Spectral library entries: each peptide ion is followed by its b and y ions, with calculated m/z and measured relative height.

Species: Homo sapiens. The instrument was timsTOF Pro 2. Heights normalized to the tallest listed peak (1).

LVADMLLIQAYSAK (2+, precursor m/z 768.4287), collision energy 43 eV
213.160 0.561 <b2>
468.245 0.475 <y4>
530.264 1.000 <b5>
539.282 0.086 <y5>
643.348 0.317 <b6>
667.341 0.633 <y6>
756.432 0.072 <b7>
780.425 0.532 <y7>
893.509 0.842 <y8>
1006.593 0.647 <y9>
1252.661 0.295 <y11>
1323.698 0.561 <y12>

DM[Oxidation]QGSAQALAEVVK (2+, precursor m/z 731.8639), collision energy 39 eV
391.128 0.762 <b3>
474.292 0.562 <y4>
535.182 0.562 <b5>
545.329 0.762 <y5>
658.413 0.448 <y6>
729.451 0.438 <y7>
805.315 0.514 <b8>
857.509 1.000 <y8>
928.546 0.448 <y9>
989.436 0.638 <b10>
1015.578 0.390 <y10>
1072.600 0.086 <y11>
1200.658 0.476 <y12>
1316.615 0.590 <b13>

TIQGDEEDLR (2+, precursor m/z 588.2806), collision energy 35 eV
288.203 0.098 <y2>
343.198 0.145 <b3>
400.219 0.073 <b4>
403.230 0.122 <y3>
515.246 0.086 <b5>
532.273 0.178 <y4>
644.289 0.231 <b6>
661.315 0.441 <y5>
776.342 0.460 <y6>
833.364 0.678 <y7>
888.358 0.063 <b8>
961.422 1.000 <y8>
1001.442 0.016 <b9>
1074.506 0.124 <y9>

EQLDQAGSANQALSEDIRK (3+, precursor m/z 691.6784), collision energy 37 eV
258.108 0.580 <b2>
303.214 0.391 <y2>
374.203 0.732 <y6++>
416.298 0.529 <y3>
486.219 0.478 <b4>
531.325 0.304 <y4>
622.833 0.898 <y11++>
660.367 0.319 <y5>
666.349 0.891 <y12++>
685.315 0.087 <b6>
694.860 0.739 <y13++>
730.379 0.753 <y14++>
747.400 0.565 <y6>
829.369 0.174 <b8>
851.921 1.000 <y16++>
860.484 0.486 <y7>
900.406 0.384 <b9>
908.463 0.616 <y17++>
931.521 0.543 <y8>
972.493 0.587 <y18++>
1059.579 0.159 <y9>
1173.622 0.500 <y10>
1244.659 0.384 <y11>
1331.691 0.348 <y12>